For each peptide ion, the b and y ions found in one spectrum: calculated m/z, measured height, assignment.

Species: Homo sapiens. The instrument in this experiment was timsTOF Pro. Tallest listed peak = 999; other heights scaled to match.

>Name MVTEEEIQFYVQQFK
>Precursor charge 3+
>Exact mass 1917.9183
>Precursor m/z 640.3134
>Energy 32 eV
peak;mass/charge;Height;annotation
1;231.116;602;b2
2;422.240;345;y3
3;550.298;925;y4
4;590.249;455;b5
5;649.367;521;y5
6;719.292;433;b6
7;812.430;999;y6
8;832.376;169;b7
9;959.499;529;y7
10;960.434;345;b8
11;1087.557;632;y8

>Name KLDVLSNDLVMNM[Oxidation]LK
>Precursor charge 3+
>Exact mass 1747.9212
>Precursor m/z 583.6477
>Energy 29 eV
peak;mass/charge;Height;annotation
1;357.213;517;b3
2;407.232;487;y3
3;456.282;299;b4
4;521.275;827;y4
5;569.366;228;b5
6;652.316;472;y5
7;751.384;385;y6
8;770.441;304;b7
9;864.468;107;y7
10;885.468;456;b8
11;998.552;999;b9
12;1097.620;320;b10

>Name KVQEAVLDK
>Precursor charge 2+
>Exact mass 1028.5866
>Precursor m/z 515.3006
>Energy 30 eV
peak;mass/charge;Height;annotation
1;262.140;710;y2
2;356.229;369;b3
3;375.224;444;y3
4;474.292;999;y4
5;485.272;195;b4
6;545.329;453;y5
7;556.309;537;b5
8;655.377;173;b6
9;674.372;462;y6
10;768.461;400;b7
11;802.430;528;y7
12;883.488;111;b8
13;901.499;506;y8

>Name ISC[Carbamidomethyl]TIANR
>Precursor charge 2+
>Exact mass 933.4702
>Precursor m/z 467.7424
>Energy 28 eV
peak;mass/charge;Height;annotation
1;360.199;216;y3
2;462.202;91;b4
3;473.283;185;y4
4;574.331;167;y5
5;734.361;999;y6
6;821.393;681;y7

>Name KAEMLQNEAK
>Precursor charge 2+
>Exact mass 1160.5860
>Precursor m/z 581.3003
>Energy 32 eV
peak;mass/charge;Height;annotation
1;461.235;611;y4
2;573.307;365;b5
3;589.294;303;y5
4;702.378;377;y6
5;815.408;668;b7
6;833.419;308;y7
7;944.451;428;b8
8;962.461;999;y8
9;1015.488;166;b9
10;1033.498;748;y9

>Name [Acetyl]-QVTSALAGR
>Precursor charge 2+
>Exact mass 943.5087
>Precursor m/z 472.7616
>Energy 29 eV
peak;mass/charge;Height;annotation
1;270.145;290;b2
2;371.193;264;b3
3;529.262;293;b5
4;574.331;506;y6
5;675.378;999;y7
6;774.447;503;y8

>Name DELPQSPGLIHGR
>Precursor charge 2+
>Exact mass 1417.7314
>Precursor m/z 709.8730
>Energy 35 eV
peak;mass/charge;Height;annotation
1;749.442;519;y7
2;836.474;688;y8
3;937.463;934;b9
4;964.532;999;y9
5;1061.585;532;y10

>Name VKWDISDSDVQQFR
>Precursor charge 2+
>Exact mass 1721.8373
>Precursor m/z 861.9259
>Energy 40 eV
peak;mass/charge;Height;annotation
1;322.187;488;y2
2;414.250;759;b3
3;450.246;150;y3
4;529.277;451;b4
5;578.305;518;y4
6;642.361;999;b5
7;677.373;398;y5
8;729.393;743;b6
9;792.400;481;y6
10;879.432;646;y7
11;994.459;330;y8
12;1046.479;563;b9
13;1081.491;676;y9
14;1145.547;398;b10
15;1194.575;488;y10
16;1273.606;218;b11
17;1309.602;428;y11
18;1401.664;346;b12
19;1495.681;541;y12

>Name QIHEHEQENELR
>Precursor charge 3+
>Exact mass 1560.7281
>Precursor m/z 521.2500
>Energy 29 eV
peak;mass/charge;Height;annotation
1;288.203;999;y2
2;516.231;504;b8²⁺
3;527.749;530;y8²⁺
4;531.289;272;y4
5;660.331;611;y5
6;660.800;611;y10²⁺
7;788.390;494;y6
8;917.432;434;y7

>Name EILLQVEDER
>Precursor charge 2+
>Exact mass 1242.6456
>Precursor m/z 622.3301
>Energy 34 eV
peak;mass/charge;Height;annotation
1;243.134;150;b2
2;304.162;247;y2
3;356.218;190;b3
4;419.188;174;y3
5;469.302;119;b4
6;548.231;206;y4
7;597.361;48;b5
8;647.299;306;y5
9;696.429;68;b6
10;775.358;999;y6
11;888.442;882;y7
12;1001.526;483;y8
13;1069.541;48;b9
14;1114.610;22;y9

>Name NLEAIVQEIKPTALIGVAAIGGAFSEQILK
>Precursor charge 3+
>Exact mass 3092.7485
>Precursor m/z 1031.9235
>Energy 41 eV
peak;mass/charge;Height;annotation
1;541.298;509;b5
2;630.382;366;y5
3;640.366;416;b6
4;717.414;248;y6
5;760.938;534;b14²⁺
6;864.483;869;y7
7;897.468;589;b8
8;931.043;707;b18²⁺
9;935.520;540;y8
10;966.562;583;b19²⁺
11;992.541;490;y9
12;1010.552;310;b9
13;1042.609;999;y21²⁺
14;1049.563;410;y10
15;1162.647;316;y11
16;1163.673;285;y23²⁺
17;1520.868;602;b14

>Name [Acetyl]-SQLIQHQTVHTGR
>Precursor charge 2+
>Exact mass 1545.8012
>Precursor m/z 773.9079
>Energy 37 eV
peak;mass/charge;Height;annotation
1;371.193;999;b3
2;484.277;423;b4
3;612.335;576;b5
4;935.481;539;y8
5;1063.539;455;y9